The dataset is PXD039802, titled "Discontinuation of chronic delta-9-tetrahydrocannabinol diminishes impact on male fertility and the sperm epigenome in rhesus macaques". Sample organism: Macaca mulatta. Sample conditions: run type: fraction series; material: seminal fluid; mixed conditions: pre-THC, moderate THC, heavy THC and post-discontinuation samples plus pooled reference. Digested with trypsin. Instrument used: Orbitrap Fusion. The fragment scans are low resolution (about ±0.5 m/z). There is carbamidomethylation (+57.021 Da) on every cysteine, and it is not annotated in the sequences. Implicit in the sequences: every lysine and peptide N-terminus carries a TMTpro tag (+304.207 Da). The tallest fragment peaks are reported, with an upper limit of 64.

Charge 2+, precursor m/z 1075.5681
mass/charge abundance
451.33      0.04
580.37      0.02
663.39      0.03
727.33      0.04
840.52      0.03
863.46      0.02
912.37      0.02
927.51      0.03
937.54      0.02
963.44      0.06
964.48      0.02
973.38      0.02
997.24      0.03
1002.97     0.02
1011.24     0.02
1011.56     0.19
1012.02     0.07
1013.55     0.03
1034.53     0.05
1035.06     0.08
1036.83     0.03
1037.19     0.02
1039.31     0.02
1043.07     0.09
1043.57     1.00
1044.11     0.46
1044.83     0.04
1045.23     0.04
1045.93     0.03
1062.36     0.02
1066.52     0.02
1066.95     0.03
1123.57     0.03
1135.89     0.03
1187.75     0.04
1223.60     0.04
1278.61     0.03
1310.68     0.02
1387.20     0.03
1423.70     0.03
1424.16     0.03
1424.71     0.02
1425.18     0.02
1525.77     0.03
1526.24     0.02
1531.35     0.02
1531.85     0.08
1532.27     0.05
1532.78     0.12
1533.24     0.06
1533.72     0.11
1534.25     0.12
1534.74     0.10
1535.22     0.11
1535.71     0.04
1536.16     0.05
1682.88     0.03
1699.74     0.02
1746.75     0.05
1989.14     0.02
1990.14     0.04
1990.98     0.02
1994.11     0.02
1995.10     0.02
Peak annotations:
| m/z | ion |
|---|---|
| 451.33 | y(1) |
| 580.37 | y(2) |
| 727.33 | y(3) |
| 840.52 | y(4) |
| 927.51 | y(5) |
| 1187.75 | y(7) |
| 1746.75 | y(12) |
| 963.44 | b(6) |
| 1223.60 | b(8) |
| 1310.68 | b(9) |
| 1423.70 | b(10) |
| 1699.74 | b(12) |
| 1682.88 | b(12)-17 |
| 964.48 | b(6) 13C |
Top candidate: VTTNQDM[Oxidation]LSIM[Oxidation]EK, probable, 90%
Formula: C78[13C]14H158N18[15N]4O31S2 | Calculated mass: 2149.1256 Da | Intensity explained: 12% | Bonds covered: 7 of 12 | Measured neutral mass: 2149.122 Da | Order not shown by the fragments: T2-D6, M7-L8